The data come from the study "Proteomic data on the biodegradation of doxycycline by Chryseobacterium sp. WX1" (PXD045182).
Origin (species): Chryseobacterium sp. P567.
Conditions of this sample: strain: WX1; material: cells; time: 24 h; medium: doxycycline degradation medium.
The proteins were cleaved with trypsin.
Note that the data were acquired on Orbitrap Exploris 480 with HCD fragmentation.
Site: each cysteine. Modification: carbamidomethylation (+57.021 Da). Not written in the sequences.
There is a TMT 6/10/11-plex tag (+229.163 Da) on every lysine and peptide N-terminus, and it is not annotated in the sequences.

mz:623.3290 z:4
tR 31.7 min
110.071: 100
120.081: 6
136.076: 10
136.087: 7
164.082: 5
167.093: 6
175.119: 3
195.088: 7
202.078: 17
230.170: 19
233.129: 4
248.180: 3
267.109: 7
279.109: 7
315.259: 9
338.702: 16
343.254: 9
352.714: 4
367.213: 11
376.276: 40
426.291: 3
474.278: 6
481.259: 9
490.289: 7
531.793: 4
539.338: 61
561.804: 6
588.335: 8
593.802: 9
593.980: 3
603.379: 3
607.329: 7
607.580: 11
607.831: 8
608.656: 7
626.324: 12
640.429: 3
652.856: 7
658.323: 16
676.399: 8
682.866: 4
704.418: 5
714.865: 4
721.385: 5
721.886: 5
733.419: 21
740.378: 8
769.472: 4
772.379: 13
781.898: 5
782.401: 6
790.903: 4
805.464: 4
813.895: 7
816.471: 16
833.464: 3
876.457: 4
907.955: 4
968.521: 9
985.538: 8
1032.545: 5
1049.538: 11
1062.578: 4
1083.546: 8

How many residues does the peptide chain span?
Number of residues: 17.

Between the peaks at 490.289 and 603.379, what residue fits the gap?
A difference of 113.090 is observed; it matches leucine or isoleucine (L/I), residue mass 113.084.

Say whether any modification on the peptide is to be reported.
Modified: yes (oxidation on M2).

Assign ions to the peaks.
376.276 [y1]; 539.338 [y2]; 676.399 [y3]; 338.702 [y3^2]; 733.419 [y4]; 367.213 [y4^2]; 474.278 [y6^2]; 1062.578 [y7]; 531.793 [y7^2]; 588.335 [y8^2]; 652.856 [y9^2]; 721.385 [y10^2]; 481.259 [y10^3]; 343.254 [b1]; 490.289 [b2]; 603.379 [b3]; 704.418 [b4]; 833.464 [b5]; 1049.538 [b7]; 593.802 [b8^2]; 658.323 [b9^2]; 714.865 [b10^2]; 772.379 [b11^2]; 907.955 [b14^2]; 426.291 [b2-64]; 985.538 [b7-64]; 813.895 [b12-18^2]; 315.259 [a1]; 805.464 [a5]; 607.329 [p-64^4]; 167.093 [internal-GH-28]; 195.088 [internal-GH]; 267.109 [internal-EH]; 110.071 [H immonium]; 136.076 [Y immonium]; 230.170 [intact tag]; 607.580 [p-64^4 13C]; 607.831 [p-64^4 13C2]; 721.886 [y10^2 13C]

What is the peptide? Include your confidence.
1. IM(+15.99)ITESEHEIDTIGHYK: 0.99

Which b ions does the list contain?
b1, b2, b3, b4, b5, b7, b8, b9, b10, b11 and b14.